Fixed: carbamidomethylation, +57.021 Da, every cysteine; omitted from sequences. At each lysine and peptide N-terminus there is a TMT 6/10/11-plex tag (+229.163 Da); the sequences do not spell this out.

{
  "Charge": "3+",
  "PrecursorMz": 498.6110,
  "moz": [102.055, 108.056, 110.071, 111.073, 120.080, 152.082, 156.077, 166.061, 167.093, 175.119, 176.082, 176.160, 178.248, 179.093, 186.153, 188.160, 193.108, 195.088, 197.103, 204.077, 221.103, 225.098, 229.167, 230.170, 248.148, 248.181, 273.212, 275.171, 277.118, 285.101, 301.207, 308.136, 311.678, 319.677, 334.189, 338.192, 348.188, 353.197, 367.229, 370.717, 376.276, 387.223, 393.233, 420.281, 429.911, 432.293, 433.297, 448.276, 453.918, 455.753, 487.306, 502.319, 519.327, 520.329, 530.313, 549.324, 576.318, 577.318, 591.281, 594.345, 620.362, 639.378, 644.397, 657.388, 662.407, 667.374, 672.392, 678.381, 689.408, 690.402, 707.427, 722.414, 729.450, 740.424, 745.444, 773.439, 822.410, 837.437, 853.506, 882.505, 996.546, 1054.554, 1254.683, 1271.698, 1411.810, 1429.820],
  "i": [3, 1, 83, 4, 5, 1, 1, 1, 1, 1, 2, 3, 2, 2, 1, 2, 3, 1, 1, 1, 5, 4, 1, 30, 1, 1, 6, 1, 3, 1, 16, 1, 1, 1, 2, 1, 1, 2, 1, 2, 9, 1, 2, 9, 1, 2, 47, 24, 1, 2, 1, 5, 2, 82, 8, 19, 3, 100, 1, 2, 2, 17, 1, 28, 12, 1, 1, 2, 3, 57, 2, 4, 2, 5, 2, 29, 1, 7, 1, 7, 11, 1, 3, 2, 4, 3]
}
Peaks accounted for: 102.055 imm E, 110.071 imm H, 111.073 imm H isotope, 120.080 imm F, 197.103 internal-HS-CO, 225.098 internal-HS, 230.170 intact tag, 273.212 a1, 277.118 internal-FE, 285.101 internal-M(+15.99)H, 301.207 b1, 376.276 y1, 420.281 a2, 433.297 y2, 448.276 b2, 502.319 y3-H2O, 520.329 y3, 549.324 a3, 577.318 b3, 639.378 y4-H2O, 657.388 y4, 662.407 a4, 672.392 b4-H2O, 690.402 b4, 740.424 y5-CH4SO, 773.439 b5-CH4SO, 837.437 b5, 853.506 y6-CH4SO, 1054.554 b8-CH4SO
Peptide call: AFELM(+15.99)HSGK
Confidence: very strong, 99%
Other possibilities: none in contention
PTMs: oxidation on M5 | Theoretical neutral mass: 1492.8114 Da | Share of listed intensity explained: 83% | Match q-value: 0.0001 | From protein: Alcohol dehydrogenase class-3 (ADH5, P11766) | Species: Homo sapiens | Residues whose order the peaks leave open: none

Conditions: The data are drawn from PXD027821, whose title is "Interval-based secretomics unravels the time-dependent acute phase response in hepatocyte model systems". Sampled organism(s): Homo sapiens. Recorded for this sample: material: secretome (cell culture supernatant). Cleaved with trypsin. The measurements were made on Q Exactive.